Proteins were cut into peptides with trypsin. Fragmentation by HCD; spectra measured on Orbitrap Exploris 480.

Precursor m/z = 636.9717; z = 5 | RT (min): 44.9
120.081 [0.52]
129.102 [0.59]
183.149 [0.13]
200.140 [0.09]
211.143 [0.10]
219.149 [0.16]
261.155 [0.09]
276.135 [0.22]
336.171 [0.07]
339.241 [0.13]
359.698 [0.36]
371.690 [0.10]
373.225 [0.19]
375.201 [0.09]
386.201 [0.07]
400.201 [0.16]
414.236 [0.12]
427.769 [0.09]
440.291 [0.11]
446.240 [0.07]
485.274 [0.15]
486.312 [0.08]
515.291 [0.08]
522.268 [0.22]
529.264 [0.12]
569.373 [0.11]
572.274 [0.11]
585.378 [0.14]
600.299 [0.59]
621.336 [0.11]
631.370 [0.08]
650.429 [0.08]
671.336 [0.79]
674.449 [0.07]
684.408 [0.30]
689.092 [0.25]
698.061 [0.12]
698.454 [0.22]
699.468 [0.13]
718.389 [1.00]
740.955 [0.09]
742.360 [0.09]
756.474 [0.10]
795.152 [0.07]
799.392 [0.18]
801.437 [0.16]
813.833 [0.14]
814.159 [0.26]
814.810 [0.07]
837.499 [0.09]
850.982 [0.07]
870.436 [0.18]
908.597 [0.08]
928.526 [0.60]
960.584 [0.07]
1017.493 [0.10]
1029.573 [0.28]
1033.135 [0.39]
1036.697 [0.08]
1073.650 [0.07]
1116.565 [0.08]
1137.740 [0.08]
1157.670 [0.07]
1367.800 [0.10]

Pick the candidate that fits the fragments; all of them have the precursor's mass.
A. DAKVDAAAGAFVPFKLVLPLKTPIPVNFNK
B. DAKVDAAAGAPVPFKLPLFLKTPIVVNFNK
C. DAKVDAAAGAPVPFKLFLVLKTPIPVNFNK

The answer is A, DAKVDAAAGAFVPFKLVLPLKTPIPVNFNK. A count of matched b and y ions gives 29 for A, 15 for B and 21 for C.

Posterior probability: 0.99
Fragment annotation:
- 120.081: immonium F
- 129.102: y1-H2O
- 183.149: internal LP-CO
- 200.140: internal AK
- 211.143: internal LP
- 261.155: y2
- 276.135: internal GAF
- 336.171: b7^2
- 339.241: internal PLK
- 359.698: y6^2
- 371.690: b8^2
- 373.225: internal PFK
- 375.201: internal GAFV
- 400.201: b9^2
- 414.236: b4
- 515.291: y9^2
- 522.268: y4
- 529.264: b5
- 585.378: internal PFKLV
- 600.299: b6
- 621.336: y5
- 650.429: internal PLKTPI
- 671.336: b7
- 684.408: y12^2
- 689.092: y18^3
- 718.389: y6
- 740.955: y13^2
- 799.392: b9
- 801.437: b16^2
- 813.833: y22^3
- 837.499: y23^3
- 850.982: b17^2
- 870.436: b10
- 928.526: y8
- 1017.493: b11
- 1029.573: y9
- 1033.135: y18^2
- 1073.650: y19-H2O^2
- 1116.565: b12
- 1157.670: y10
- 1367.800: y12